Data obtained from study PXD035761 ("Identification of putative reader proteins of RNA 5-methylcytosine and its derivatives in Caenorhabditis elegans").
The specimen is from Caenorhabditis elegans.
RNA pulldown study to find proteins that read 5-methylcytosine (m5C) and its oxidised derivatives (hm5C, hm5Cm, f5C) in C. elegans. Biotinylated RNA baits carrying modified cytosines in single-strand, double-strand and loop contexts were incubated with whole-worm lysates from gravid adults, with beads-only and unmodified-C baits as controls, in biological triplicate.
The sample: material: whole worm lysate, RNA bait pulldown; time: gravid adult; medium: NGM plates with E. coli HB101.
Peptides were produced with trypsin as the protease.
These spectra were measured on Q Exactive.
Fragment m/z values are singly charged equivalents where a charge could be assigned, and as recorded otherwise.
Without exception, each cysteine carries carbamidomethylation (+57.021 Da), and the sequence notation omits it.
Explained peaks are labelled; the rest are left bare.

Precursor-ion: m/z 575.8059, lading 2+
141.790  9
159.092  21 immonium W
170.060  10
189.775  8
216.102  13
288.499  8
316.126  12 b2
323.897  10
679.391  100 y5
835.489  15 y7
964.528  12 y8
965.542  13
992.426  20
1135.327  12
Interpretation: WEGVPFFLR (0.90)
Formula: C58H79N13O12
Monoisotopic mass: 1149.5971 Da
Intensity explained: 61%
Species: Caenorhabditis elegans
Stretches of unproven order: G3-V4, P5-R9